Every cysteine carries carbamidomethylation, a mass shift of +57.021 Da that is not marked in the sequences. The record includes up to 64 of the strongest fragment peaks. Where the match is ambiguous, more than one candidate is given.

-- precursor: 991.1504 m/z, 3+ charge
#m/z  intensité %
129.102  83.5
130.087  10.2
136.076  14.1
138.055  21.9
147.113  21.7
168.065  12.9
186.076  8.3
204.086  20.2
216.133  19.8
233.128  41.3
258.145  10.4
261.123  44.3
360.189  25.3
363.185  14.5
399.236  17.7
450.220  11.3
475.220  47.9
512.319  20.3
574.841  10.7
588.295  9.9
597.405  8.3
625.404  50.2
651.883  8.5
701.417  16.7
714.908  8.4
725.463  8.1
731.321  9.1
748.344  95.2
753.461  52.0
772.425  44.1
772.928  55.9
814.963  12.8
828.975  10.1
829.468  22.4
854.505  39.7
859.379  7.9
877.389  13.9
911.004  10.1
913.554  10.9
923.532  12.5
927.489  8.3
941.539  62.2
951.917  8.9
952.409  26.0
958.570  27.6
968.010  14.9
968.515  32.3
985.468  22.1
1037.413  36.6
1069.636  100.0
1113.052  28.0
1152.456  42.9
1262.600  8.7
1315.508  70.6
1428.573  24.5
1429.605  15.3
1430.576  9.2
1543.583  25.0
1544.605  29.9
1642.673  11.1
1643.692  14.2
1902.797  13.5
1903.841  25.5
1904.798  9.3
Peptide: RLELIQTSKPYVDIYDCEPSNSSEK - 0.99
Modifications: only the fixed ones
Chemical formula: C128H203N33O46S
Precursor error: +0.4 ppm
Matched intensity: 77%
Bonds covered: 18 of 24
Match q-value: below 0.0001
Organism: Mus musculus
Precursor neutral mass: 2970.429 Da
Residues the ladder does not order: R1-E3, P10-Y11, P19-N21, S23-E24
Fragment assignments: 129.10 is y(1)-H2O+; 130.09 is y(1)-NH3+; 136.08 is Y immonium; 147.11 is y(1)+; 216.13 is internal SK; 233.13 is internal PY-CO; 258.15 is y(2)-H2O+; 261.12 is internal PY; 360.19 is internal PYV; 363.19 is y(3)+; 399.24 is b(3)+; 450.22 is y(4)+; 475.22 is internal PYVD; 512.32 is b(4)+; 574.84 is b(10)-H2O++; 597.41 is a(5)+; 625.40 is b(5)+; 714.91 is b(12)++; 725.46 is a(6)+; 731.32 is y(7)-NH3+; 748.34 is y(7)+; 753.46 is b(6)+; 772.43 is b(13)++; 772.93 is b(13)++ isotope; 828.98 is b(14)++; 854.51 is b(7)+; 859.38 is y(8)-H2O+; 877.39 is y(8)+; 923.53 is b(8)-H2O+; 941.54 is b(8)+; 951.92 is y(16)++; 968.01 is b(16)++; 968.52 is b(16)++ isotope; 985.47 is parent-NH3+++; 1037.41 is y(9)+; 1069.64 is b(9)+; 1152.46 is y(10)+; 1315.51 is y(11)+; 1428.57 is y(12)+; 1642.67 is y(14)+; 1902.80 is y(16)+

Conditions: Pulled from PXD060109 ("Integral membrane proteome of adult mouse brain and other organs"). The origin of the sample is Mus musculus. The sample: genotype: wild type; material: spleen; extract: integral membrane fraction (carbonate-extracted); time: adult. Protein cleavage by trypsin.